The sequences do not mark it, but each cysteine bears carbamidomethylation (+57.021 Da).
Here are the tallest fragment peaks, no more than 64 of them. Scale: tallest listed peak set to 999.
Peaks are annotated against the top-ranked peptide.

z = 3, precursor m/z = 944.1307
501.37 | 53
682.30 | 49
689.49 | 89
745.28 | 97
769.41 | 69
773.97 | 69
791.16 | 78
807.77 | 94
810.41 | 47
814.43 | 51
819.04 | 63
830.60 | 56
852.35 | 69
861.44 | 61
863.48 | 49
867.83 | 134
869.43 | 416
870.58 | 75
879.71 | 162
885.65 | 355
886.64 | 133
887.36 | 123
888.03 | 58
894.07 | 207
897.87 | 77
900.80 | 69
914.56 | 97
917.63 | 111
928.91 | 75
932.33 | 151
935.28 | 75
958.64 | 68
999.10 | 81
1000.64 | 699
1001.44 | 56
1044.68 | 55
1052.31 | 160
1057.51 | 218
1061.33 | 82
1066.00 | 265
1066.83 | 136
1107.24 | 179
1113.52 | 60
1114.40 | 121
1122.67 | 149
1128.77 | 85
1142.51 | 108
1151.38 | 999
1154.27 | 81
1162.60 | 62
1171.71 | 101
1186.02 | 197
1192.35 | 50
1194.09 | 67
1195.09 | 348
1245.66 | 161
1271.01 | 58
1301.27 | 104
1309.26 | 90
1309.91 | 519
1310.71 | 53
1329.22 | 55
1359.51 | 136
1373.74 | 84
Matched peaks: 682.30 -> b7-H2O, 807.77 -> y14²⁺, 885.65 -> y16²⁺, 894.07 -> b17²⁺, 914.56 -> b9-H2O, 932.33 -> b9, 1000.64 -> y18²⁺, 1044.68 -> y9, 1061.33 -> b10, 1066.00 -> y19²⁺, 1122.67 -> y20²⁺, 1151.38 -> y21²⁺, 1309.91 -> y24²⁺, 1359.51 -> y25²⁺
Call: LVETSGLMTEGVEDHTSSDINLLVDR (prob. 90%)
Modified residues: none
Mass error: +0.0 ppm
Intensity explained: 43%
Cleavages seen: 10 of 25
From protein: Trans-Golgi network-localized SYP41-interacting protein 1 (TNO1, F4I9A2)
Species: Arabidopsis thaliana
Order taken from the database: E3-S5, G11-V12, E13-S17, S18-R26

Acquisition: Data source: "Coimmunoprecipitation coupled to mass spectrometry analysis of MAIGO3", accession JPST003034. Sample from Arabidopsis thaliana. enzyme=trypsin. For these measurements the instrument was LTQ Orbitrap. The fragment scans are low resolution (about ±0.5 m/z).